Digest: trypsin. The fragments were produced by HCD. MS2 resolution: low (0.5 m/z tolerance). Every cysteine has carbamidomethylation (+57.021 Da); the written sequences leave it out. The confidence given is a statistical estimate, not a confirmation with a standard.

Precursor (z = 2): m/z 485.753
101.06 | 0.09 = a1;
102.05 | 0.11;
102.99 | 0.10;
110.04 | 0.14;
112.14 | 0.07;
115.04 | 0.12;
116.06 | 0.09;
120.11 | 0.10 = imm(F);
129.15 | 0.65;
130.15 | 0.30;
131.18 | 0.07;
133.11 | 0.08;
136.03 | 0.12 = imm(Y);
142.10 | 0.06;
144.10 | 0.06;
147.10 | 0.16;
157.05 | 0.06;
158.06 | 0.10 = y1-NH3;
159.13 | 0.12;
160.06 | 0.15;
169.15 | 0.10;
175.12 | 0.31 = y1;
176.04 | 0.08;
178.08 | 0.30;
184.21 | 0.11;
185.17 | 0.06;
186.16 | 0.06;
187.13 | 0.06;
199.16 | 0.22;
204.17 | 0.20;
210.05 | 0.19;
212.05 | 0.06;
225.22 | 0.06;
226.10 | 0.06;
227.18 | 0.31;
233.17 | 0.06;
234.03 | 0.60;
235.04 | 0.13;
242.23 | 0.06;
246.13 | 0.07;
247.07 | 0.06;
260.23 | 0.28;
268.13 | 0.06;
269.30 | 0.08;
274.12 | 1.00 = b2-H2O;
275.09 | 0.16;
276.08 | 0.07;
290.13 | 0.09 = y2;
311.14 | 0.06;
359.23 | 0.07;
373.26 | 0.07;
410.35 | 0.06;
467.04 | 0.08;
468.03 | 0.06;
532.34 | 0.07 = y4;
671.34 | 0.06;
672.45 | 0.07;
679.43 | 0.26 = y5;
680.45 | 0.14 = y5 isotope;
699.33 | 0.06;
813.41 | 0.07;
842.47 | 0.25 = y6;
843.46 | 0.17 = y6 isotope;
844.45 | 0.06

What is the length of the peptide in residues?
The peptide is 7 residues long.

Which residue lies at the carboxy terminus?
Residue: arginine (R).

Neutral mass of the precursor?
Taking the proton mass 1.00728 off the m/z and then multiplying by 2 gives 969.491 Da.

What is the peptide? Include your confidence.
KYFLEDR
P(correct): 0.99
Next best: nothing close

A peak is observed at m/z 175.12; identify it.
m/z 175.12 corresponds to y1, i.e. the last residue (R), charge 1+.

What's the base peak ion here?
The peak at m/z 274.12 is assigned to b2-H2O, which represents the first 2 residues (KY), charge 1+ after loss of water.

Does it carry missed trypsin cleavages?
1 in total, after K1.